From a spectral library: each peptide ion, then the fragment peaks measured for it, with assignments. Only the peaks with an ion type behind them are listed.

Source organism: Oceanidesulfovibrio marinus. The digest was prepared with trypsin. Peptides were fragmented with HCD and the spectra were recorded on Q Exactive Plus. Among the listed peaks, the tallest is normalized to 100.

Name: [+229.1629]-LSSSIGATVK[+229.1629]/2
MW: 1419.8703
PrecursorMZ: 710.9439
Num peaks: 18
230.170 99 intact tag
315.259 16 a1
343.253 44 b1
376.275 100 y1
430.285 15 b2
475.343 19 y2
517.320 11 b3
576.393 14 y3
604.349 16 b4
689.437 17 a5
701.936 21 p-H2O++
704.450 35 y5
717.434 14 b5
817.535 11 y6
845.491 9 b7
904.566 9 y7
946.540 9 b8
1078.630 23 y9
Certainty: confident, 99%

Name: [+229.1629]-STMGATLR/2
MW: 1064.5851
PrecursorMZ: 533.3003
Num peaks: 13
112.087 9 imm R-NH3
158.092 22 y1-NH3
175.119 100 y1
230.170 71 intact tag
271.176 9 y2-NH3
317.202 10 b1
524.296 14 p-H2O++
606.314 5 b4
677.348 13 b5
749.398 5 y7
760.389 5 b6-H2O
778.396 18 b6
891.482 5 b7
Certainty: confident, 98%